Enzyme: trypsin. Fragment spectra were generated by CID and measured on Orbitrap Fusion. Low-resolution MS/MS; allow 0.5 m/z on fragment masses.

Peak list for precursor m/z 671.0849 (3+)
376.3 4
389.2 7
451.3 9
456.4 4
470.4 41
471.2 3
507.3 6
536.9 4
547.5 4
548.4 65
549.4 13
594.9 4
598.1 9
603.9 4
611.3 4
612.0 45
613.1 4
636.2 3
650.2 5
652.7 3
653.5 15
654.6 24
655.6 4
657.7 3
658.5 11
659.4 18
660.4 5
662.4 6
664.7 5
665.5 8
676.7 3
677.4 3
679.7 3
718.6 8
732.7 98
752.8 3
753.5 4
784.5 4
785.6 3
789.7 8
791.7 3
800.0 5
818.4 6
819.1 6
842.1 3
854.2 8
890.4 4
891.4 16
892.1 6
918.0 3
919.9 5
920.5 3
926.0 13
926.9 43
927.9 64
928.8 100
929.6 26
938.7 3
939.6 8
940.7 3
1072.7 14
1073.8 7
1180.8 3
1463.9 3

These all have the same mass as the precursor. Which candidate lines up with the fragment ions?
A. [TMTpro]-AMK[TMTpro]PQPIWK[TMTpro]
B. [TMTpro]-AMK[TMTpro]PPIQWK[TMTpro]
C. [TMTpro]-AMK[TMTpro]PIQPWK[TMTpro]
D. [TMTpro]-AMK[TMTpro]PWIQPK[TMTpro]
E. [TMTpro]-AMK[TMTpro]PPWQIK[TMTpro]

D; [TMTpro]-AMK[TMTpro]PWIQPK[TMTpro].

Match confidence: firm
Identified fragments: b1 376.3, y1 451.3, b3++ 470.4, b2 507.3, y6++ 536.9, y2 548.4, y2 13C 549.4, b5++ 612.0, y3-H2O 658.5, y3-NH3 or b6-H2O++ 659.4, parent-H2O+++ 665.5, b7++ 732.7, b3 939.6, b3 13C 940.7, y6 1072.7, y6 13C 1073.8, b7 1463.9